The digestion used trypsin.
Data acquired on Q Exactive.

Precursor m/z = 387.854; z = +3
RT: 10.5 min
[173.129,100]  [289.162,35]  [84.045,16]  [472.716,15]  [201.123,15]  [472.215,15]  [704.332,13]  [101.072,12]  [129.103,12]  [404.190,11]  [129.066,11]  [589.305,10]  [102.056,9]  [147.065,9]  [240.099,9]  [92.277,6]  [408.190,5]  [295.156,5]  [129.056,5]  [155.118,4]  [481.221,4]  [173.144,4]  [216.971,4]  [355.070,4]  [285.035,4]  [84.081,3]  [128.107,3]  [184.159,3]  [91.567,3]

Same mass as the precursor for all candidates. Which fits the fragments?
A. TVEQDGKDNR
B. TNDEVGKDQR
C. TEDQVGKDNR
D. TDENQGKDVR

It's A: TVEQDGKDNR.

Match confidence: confident
Marked peaks: E-H2O immonium at 84.05; K-NH3 immonium at 84.08; Q immonium at 101.07; E immonium at 102.06; a(2)+ at 173.13; b(2)+ at 201.12; y(2)+ at 289.16; y(5)++ at 295.16; y(3)+ at 404.19; y(7)-NH3++ at 408.19; y(8)-H2O++ at 472.22; y(8)-H2O++ isotope at 472.72; y(8)++ at 481.22; y(5)+ at 589.31; y(6)+ at 704.33